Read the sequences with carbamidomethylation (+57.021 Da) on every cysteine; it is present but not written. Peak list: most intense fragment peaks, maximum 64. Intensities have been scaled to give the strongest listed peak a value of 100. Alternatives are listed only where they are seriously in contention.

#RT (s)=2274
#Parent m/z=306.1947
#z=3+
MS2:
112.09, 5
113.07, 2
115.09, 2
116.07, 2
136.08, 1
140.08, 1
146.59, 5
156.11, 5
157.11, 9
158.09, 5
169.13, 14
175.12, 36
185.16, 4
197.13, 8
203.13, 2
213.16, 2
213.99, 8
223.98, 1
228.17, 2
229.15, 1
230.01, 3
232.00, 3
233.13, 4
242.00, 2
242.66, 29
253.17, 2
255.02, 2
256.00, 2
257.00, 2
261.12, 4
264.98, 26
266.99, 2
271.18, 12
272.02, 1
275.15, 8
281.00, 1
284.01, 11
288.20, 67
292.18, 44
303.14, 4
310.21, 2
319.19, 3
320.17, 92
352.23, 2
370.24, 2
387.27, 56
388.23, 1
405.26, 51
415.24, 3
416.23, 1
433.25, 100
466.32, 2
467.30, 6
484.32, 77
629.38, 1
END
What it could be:
1. RYLPVLR (almost certain)
Share of listed intensity explained: 85%
Backbone bonds with an ion: 5 of 6
Neutral mass: 915.562 Da
Residues the ladder does not order: R1-Y2
Marked peaks:
* 112.09 = imm R-NH3
* 136.08 = imm Y
* 157.11 = y1-H2O
* 158.09 = y1-NH3
* 169.13 = PV-CO internal
* 175.12 = y1
* 185.16 = VL-CO internal
* 197.13 = PV internal
* 213.16 = VL internal
* 242.66 = y4^2
* 271.18 = y2-NH3
* 288.20 = y2
* 292.18 = a2
* 303.14 = b2-NH3
* 310.21 = LPV internal
* 320.17 = b2
* 370.24 = y3-NH3
* 387.27 = y3
* 405.26 = a3
* 415.24 = b3-H2O
* 416.23 = b3-NH3
* 433.25 = b3
* 466.32 = y4-H2O
* 467.30 = y4-NH3
* 484.32 = y4
* 629.38 = b5

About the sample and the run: Sampled organism(s): Homo sapiens. Protein digestion was performed with trypsin. The spectra were recorded with HCD fragmentation.